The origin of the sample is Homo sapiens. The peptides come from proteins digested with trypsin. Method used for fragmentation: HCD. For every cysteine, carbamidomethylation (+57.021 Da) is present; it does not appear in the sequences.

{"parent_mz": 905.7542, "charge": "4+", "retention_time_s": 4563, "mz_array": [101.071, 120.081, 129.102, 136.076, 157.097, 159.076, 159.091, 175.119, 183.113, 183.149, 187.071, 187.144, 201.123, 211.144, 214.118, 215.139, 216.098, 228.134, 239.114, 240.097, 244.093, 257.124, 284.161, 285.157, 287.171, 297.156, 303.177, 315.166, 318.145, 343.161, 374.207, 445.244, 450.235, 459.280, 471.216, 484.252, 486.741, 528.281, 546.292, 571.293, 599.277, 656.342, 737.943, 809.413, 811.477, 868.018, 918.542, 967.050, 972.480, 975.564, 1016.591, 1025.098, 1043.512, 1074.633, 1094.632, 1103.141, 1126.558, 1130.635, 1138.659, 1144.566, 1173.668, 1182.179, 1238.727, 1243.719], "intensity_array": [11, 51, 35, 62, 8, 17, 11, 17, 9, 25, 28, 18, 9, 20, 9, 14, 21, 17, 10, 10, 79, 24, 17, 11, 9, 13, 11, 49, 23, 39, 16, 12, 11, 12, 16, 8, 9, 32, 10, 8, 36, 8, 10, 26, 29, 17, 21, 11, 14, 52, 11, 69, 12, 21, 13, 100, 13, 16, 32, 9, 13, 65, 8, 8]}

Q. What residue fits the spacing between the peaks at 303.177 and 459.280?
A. Subtraction gives 156.103, which matches the residue mass of arginine (R) (156.101).

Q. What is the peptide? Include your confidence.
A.
* DAGVQQPIYATISAGVVNTIFTLLSLFLVERAGR - 0.99

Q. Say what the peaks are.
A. 101.07 -> Q immonium, 120.08 -> F immonium, 129.10 -> GV-CO internal, 136.08 -> Y immonium, 157.10 -> GV internal, 159.08 -> a2, 175.12 -> y1, 183.11 -> IS-H2O internal, 183.15 -> PI-CO internal, 187.07 -> b2, 187.14 -> TI-CO internal, 201.12 -> IS internal, 211.14 -> PI internal, 214.12 -> VN internal, 215.14 -> TI internal, 216.10 -> a3, 228.13 -> VQ internal, 244.09 -> b3, 257.12 -> QQ internal, 285.16 -> GVQ internal, 303.18 -> y3, 315.17 -> a4, 343.16 -> b4, 374.21 -> PIY internal, 445.24 -> PIYA internal, 459.28 -> y4, 471.22 -> b5, 546.29 -> PIYAT internal, 571.29 -> y5-NH3, 599.28 -> b6, 737.94 -> y13++, 809.41 -> b8, 811.48 -> y14++, 868.02 -> y15++, 918.54 -> y16++, 967.05 -> y17-NH3++, 972.48 -> b9, 975.56 -> y17++, 1016.59 -> y18-NH3++, 1025.10 -> y18++, 1043.51 -> b10, 1074.63 -> y19++, 1094.63 -> y20-NH3++, 1103.14 -> y20++, 1126.56 -> b11-H2O, 1130.64 -> y10-NH3, 1138.66 -> y21++, 1144.57 -> b11, 1173.67 -> y22-NH3++, 1182.18 -> y22++, 1238.73 -> y23++, 1243.72 -> y11-NH3

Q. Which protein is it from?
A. Solute carrier family 2, facilitated glucose transporter member 14 (SLC2A14, Q8TDB8), residues 322 to 355.

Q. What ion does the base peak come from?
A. Assignment for m/z 1103.141: y20++, i.e. the last 20 residues (GVVNTIFTLLSLFLVERAGR), charge 2+.

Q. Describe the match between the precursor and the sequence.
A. The computed m/z is 905.7516; the error is therefore +2.9 ppm.